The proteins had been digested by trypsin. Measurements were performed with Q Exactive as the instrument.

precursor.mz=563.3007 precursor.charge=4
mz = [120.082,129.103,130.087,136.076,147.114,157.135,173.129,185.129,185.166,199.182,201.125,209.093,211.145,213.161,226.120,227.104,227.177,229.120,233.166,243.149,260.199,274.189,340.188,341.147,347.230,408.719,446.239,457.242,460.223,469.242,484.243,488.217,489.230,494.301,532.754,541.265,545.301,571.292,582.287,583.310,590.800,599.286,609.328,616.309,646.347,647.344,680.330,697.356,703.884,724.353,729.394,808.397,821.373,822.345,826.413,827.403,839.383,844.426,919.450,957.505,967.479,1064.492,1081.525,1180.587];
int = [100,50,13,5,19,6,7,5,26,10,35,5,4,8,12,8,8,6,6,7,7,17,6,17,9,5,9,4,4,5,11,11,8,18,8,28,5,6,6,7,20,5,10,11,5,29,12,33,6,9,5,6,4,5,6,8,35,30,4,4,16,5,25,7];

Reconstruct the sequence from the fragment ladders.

For the precursor at m/z 563.3007 in charge state 4+, the neutral mass is 2249.174 Da.

The y ladder begins at 19.018 (water plus a proton) and is read from the C-terminus:
y1 147.114: +128.096 = K
y2 260.199: +113.085 = L/I
y3 347.230: +87.031 = S
y4 494.301: +147.071 = F
y5 609.328: +115.027 = D
y6 724.353: +115.025 = D
y7 839.383: +115.030 = D
y8 967.479: +128.096 = K
y9 1081.525: +114.046 = N
y10 1180.587: +99.062 = V
From the final y ion to the full peptide (MH+): 1069.59 = a stretch that the mass alone does not identify

Series: b; read from: N-terminus; start: a proton (1.007):
b2 229.120: +228.113 = a gap that fits D + L/I, or E + V, or M + P (order open)
b ion 583.310: +354.190 = a stretch that the mass alone does not identify
b ion 697.356: +114.046 = N
b ion 844.426: +147.070 = F
b ion 957.505: +113.079 = L/I

Across the two ladders, b 957.505 to the complement of y 1180.587: 113.10 = L/I

Putting the steps together: [228.113][354.190]NFLLVNKDDDFSLK. This is not a full sequence. L = Leu or Ile.

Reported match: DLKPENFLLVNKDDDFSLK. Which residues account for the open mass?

228.113 = DL (calculated 228.111)
354.190 = KPE (calculated 354.190)
Its calculated mass is 2249.158 Da, and the precursor gives 2249.174.

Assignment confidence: 99%
Interpreted peaks:
Imm-F: 120.082
y1-H2O: 129.103
y1-NH3: 130.087
y1: 147.114
LV-CO internal: 185.166
LL-CO internal: 199.182
a2: 201.125
PE-H2O internal: 209.093
LV internal: 213.161
PE internal: 227.104
LL internal: 227.177
b2: 229.120
NK internal: 243.149
y2: 260.199
b3-NH3: 340.188
PEN internal: 341.147
y3: 347.230
VNKD internal: 457.242
KPEN internal: 469.242
y8²⁺: 484.243
PENF internal: 488.217
y4: 494.301
y9-NH3²⁺: 532.754
y9²⁺: 541.265
y10-NH3²⁺: 582.287
b5: 583.310
y10²⁺: 590.800
y5: 609.328
y11²⁺: 647.344
b6-NH3: 680.330
b6: 697.356
y12²⁺: 703.884
y6: 724.353
y7-H2O: 821.373
b7-H2O: 826.413
b7-NH3: 827.403
y7: 839.383
b7: 844.426
b8: 957.505
y8: 967.479
y9-NH3: 1064.492
y9: 1081.525
y10: 1180.587